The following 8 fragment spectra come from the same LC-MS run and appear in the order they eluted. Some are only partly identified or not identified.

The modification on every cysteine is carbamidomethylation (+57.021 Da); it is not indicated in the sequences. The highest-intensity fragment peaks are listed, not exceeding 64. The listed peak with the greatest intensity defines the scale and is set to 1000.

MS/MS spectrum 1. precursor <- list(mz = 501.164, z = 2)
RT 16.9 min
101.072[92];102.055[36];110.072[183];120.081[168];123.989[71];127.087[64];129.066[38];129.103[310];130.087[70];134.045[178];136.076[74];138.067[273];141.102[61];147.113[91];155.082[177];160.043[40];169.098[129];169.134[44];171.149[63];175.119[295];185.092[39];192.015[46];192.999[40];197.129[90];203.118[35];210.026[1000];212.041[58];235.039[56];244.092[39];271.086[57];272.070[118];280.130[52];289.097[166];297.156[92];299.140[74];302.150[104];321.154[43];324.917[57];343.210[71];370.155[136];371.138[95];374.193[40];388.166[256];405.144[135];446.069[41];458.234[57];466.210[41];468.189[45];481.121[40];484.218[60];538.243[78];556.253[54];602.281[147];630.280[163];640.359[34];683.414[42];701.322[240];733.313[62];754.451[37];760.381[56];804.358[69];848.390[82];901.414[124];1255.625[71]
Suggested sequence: no reliable match

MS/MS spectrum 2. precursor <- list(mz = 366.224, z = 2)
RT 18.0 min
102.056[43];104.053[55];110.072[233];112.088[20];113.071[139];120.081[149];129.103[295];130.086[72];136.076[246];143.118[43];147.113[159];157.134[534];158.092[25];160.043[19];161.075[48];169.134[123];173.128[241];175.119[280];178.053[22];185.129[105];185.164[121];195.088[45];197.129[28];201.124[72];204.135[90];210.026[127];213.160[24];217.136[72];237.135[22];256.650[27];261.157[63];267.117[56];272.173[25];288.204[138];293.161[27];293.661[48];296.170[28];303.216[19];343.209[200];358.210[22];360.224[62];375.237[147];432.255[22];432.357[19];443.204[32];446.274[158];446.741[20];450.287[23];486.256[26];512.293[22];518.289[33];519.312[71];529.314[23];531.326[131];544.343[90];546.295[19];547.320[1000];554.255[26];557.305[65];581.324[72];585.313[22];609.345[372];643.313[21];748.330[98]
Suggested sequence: AITASLR, probability 0.85
PTMs: none; Share of listed intensity explained: 37%; Order not shown by the fragments: A1-I2
Peak labels: imm. R-NH3 112.088 | a2 157.134 | y1-NH3 158.092 | y1 175.119 | b2 185.129 | y2 288.204 | y3-NH3 358.210 | y3 375.237 | y4 446.274 | y5-H2O 529.314 | y5 547.320

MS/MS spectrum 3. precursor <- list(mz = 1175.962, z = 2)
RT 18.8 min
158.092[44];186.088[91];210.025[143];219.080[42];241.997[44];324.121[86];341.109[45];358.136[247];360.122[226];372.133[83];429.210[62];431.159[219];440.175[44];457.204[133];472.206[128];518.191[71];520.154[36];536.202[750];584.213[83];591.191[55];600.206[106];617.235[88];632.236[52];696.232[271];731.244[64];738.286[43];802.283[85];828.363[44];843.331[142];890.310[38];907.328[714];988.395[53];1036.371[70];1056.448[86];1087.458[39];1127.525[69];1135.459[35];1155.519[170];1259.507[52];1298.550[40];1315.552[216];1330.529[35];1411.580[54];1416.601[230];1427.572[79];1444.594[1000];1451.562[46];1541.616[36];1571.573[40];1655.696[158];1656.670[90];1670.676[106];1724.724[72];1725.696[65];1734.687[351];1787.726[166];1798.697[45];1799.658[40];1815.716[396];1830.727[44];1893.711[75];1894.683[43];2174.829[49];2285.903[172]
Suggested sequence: no peptide assigned

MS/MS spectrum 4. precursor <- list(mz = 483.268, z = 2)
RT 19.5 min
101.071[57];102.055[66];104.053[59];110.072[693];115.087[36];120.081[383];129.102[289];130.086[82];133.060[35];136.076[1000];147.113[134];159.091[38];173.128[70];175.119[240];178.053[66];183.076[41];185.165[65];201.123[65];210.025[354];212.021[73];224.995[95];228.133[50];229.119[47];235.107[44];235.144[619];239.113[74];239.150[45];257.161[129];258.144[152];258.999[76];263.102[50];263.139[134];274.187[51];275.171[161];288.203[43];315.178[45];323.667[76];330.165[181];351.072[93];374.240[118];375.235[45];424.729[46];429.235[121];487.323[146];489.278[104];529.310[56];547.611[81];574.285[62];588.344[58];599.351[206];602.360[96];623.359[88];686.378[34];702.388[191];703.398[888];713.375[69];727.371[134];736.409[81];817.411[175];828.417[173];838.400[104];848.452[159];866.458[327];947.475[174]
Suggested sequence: VYTDLVQK, probability 0.99
PTMs: none; Share of listed intensity explained: 51%; Order not shown by the fragments: T3-D4
Peak labels: imm. Q 101.071 | y1-H2O 129.102 | y1-NH3 130.086 | imm. Y 136.076 | y1 147.113 | int. DL-CO 201.123 | int. VQ 228.133 | int. DL 229.119 | a2 235.144 | y2-H2O 257.161 | y2-NH3 258.144 | b2 263.139 | y2 275.171 | int. TDL 330.165 | y3 374.240 | y7-H2O²⁺ 424.729 | int. TDLV 429.235 | y4 487.323 | b5-H2O 574.285 | y6-NH3 686.378 | y6 703.398 | y7-H2O 848.452 | y7 866.458

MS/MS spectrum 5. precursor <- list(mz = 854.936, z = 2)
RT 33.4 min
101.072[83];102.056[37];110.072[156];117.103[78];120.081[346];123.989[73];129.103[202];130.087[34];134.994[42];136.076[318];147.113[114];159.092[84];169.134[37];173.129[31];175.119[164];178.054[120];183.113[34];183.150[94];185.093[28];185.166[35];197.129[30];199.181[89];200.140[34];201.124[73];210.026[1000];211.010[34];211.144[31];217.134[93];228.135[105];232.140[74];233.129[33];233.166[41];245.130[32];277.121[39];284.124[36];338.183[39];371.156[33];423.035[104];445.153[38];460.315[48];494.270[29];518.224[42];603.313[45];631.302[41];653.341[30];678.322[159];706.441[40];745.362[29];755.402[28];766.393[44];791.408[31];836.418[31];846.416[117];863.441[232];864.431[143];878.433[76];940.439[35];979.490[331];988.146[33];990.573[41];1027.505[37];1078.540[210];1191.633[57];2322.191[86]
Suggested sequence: unassigned

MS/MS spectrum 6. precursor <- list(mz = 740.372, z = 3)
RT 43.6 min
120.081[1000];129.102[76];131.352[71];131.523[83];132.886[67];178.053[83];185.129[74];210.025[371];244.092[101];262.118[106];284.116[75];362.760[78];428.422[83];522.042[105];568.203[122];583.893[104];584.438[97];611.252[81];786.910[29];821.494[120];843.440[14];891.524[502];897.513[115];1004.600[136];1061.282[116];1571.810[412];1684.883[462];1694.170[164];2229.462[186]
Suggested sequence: SGFNELADDEHIAAAIASLFK, probability 0.60
Peak labels: imm. F 120.081 | y1-H2O 129.102 | int. LA 185.129 | int. NE 244.092 | int. FN 262.118 | y9 891.524 | y10 1004.600 | y15 1571.810 | y16 1684.883

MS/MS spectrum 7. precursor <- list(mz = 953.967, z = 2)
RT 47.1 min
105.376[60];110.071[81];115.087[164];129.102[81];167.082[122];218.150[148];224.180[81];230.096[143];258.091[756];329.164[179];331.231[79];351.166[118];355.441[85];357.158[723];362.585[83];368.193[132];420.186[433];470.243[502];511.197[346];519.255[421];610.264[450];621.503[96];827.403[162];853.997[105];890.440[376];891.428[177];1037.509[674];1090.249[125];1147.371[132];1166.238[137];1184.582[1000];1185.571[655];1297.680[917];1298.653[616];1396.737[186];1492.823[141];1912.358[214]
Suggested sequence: unknown

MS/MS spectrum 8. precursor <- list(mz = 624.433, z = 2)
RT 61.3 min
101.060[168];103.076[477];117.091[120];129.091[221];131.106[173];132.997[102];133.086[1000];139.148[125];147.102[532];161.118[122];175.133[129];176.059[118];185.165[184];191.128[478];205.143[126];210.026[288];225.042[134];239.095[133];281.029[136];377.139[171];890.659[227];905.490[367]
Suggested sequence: no peptide assigned

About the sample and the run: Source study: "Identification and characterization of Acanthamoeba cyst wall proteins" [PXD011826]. Source organism: Acanthamoeba castellanii str. Neff. The sample: strain: Neff; material: purified mature cyst walls. Proteins were subjected to digestion with trypsin.